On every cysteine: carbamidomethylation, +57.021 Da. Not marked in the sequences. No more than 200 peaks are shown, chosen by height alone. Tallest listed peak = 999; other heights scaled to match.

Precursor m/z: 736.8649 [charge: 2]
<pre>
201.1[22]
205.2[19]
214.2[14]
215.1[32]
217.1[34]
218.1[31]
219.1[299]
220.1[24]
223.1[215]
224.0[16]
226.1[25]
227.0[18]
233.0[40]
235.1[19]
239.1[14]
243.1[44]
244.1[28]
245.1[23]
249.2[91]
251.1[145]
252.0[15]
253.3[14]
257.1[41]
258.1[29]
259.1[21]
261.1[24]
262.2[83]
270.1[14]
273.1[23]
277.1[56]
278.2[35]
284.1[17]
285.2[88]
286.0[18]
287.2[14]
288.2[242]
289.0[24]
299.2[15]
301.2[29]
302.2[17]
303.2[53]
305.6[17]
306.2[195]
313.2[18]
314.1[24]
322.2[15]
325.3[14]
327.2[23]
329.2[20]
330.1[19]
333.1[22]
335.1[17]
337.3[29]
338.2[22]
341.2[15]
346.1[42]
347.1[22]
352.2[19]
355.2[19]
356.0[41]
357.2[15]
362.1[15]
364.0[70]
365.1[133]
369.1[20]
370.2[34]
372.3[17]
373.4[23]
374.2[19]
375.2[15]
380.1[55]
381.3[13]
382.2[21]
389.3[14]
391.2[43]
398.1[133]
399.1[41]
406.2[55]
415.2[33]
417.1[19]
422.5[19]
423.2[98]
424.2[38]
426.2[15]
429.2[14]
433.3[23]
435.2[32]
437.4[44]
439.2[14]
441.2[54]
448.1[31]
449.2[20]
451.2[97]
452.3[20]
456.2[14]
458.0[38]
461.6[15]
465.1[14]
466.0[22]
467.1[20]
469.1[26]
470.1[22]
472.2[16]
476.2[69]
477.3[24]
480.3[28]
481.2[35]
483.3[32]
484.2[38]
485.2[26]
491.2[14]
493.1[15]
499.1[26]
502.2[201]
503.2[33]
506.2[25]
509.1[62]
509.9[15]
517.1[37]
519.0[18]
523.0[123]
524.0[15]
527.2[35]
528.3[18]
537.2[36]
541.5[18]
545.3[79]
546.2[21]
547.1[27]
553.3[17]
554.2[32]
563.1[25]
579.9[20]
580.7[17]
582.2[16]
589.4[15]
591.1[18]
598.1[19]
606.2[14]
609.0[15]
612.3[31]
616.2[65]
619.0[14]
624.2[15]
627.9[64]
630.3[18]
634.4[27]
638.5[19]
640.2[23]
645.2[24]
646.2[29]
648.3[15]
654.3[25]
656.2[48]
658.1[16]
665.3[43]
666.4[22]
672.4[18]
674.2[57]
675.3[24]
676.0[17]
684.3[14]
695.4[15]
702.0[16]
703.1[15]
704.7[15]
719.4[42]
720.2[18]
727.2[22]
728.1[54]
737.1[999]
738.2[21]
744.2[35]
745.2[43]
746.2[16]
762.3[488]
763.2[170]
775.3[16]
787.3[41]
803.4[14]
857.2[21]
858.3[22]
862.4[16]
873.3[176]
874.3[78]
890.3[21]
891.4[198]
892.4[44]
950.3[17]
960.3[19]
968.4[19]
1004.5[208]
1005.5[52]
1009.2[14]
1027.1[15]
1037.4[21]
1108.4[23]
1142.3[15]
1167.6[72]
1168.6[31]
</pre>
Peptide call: AFSYIEPYHFAK
Confidence in the match: firm
Next best: none
Modified residues: none
Elemental formula: C73H97N15O18
Backbone bonds with an ion: 8 of 11
Source protein: Penicillin-binding protein 4 (pbpD, P40750)
Species: Bacillus subtilis
Order taken from the database: A1-F2, F10-K12
Peak annotations: 365.1 is y3, 502.2 is y4, 665.3 is y5, 762.3 is y6, 891.4 is y7, 1004.5 is y8, 1167.6 is y9, 627.9 is y10^2, 219.1 is b2, 306.2 is b3, 582.2 is b5, 1108.4 is b9, 288.2 is b3-H2O, 451.2 is b4-H2O, 441.2 is a4, 554.2 is a5, 452.3 is b4-H2O 13C, 503.2 is y4 13C, 666.4 is y5 13C, 763.2 is y6 13C, 892.4 is y7 13C, 1005.5 is y8 13C, 1168.6 is y9 13C

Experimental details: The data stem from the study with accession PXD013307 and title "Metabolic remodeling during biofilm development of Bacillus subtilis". The sample analysed here came from Bacillus subtilis subsp. subtilis NCIB 3610 = ATCC 6051 = DSM 10. Recorded for this sample: strain: NCIB 3610; material: pellicle biofilm cells; time: 32 h. enzyme=trypsin. The experiment used HCD for fragmentation. The fragment scans are low resolution (about ±0.5 m/z).